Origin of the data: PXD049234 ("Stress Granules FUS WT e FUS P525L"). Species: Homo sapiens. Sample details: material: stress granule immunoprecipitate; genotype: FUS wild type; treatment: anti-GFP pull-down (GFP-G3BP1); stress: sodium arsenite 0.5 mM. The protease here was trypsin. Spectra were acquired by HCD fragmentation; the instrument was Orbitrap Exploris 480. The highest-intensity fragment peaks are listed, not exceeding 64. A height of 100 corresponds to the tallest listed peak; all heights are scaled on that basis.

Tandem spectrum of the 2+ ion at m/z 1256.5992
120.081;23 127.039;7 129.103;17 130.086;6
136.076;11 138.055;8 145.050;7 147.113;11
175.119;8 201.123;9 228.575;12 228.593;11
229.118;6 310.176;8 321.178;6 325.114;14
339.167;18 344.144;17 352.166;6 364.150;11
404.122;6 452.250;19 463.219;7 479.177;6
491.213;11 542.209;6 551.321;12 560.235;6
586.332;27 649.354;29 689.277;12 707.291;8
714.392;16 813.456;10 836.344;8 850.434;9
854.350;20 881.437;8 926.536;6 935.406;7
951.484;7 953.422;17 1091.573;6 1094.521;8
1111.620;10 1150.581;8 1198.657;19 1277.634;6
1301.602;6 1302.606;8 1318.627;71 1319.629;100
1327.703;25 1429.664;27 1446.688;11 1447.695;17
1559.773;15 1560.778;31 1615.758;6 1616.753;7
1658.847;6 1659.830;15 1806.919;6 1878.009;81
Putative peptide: DLDFSEFVIQPQNESNPELYK
Match confidence: near certain, 99%
Modified residues: none; Elemental formula: C113H166N26O39; Monoisotopic mass: 2511.1805 Da; Share of listed intensity explained: 54%; Cleavages seen: 12 of 20; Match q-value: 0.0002; Protein: Ubiquitin carboxyl-terminal hydrolase 11 (USP11, P51784); Organism: Homo sapiens; Residues the ladder does not order: D1-L2, S5-E6, P11-E14, S15-N16, P17-L19
Explained peaks:
ion	m/z
y11 iso1	1319.629
y11	1318.627
y5	649.354
y12-NH3	1429.664
imm F	120.081
b7	854.350
y12 iso1	1447.695
b8	953.422
b3	344.144
y1-H2O	129.103
y13	1559.773
b6-H2O	689.277
int. FSE	364.150
y1	147.113
y12	1446.688
b4	491.213
imm Y	136.076
y7	850.434
a2	201.123
b6	707.291
y11-NH3 iso1	1302.606
b7-H2O	836.344
y2	310.176
a4	463.219
b8-H2O	935.406
b2	229.118
y14	1658.847
int. DFSE	479.177
b5-H2O	560.235
y11-NH3	1301.602
y1-NH3	130.086